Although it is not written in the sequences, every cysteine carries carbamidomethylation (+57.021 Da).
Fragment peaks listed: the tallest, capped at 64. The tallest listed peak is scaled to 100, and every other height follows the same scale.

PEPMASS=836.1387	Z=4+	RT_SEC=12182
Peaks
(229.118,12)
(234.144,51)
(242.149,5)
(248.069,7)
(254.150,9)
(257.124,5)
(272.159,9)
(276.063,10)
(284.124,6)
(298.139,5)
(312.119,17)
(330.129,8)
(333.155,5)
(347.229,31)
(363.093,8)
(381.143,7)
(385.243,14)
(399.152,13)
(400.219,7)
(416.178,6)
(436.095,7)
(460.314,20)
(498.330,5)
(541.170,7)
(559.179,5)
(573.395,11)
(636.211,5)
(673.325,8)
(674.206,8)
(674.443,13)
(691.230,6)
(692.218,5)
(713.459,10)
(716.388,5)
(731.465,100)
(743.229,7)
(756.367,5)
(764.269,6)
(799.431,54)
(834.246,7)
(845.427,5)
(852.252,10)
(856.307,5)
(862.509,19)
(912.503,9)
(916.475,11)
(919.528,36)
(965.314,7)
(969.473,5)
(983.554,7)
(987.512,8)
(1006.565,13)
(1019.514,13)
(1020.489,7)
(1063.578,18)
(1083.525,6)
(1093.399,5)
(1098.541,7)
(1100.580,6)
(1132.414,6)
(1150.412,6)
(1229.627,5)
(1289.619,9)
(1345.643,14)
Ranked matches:
1. [Carbamyl]-CENCDCLQGFQLTHSLGGGTGSGMGTLLISK - 90%
Mods: carbamylation on the N-terminus; Calculated monoisotopic mass: 3340.4945 Da; Precursor mass error: +9.3 ppm; Matched intensity: 51%; Bonds covered: 10 of 30; Protein: Tubulin beta-3 chain (TUBB3, Q13509); Location: 124-154; Precursor neutral mass: 3340.526 Da
Peak annotations: 731.47 = y7, 234.14 = y2, 919.53 = y9, 347.23 = y3, 460.31 = y4, 862.51 = y8, 1063.58 = y11, 385.24 = int. GTLL, 674.44 = y6, 1006.57 = y10, 573.40 = y5, 276.06 = int. CD, 713.46 = y7-18, 254.15 = int. GTL-18, 272.16 = int. GTL, 436.10 = int. CDC, 248.07 = int. CD-28, 333.16 = int. QGF, 242.15 = int. LQ

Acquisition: The specimen is from Homo sapiens. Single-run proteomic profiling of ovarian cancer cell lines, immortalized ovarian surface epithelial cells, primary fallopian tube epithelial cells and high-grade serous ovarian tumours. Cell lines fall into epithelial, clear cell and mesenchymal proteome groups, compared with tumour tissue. Experimental condition: material: cell line; strain: OVSAHO. Fragmentation mode: HCD.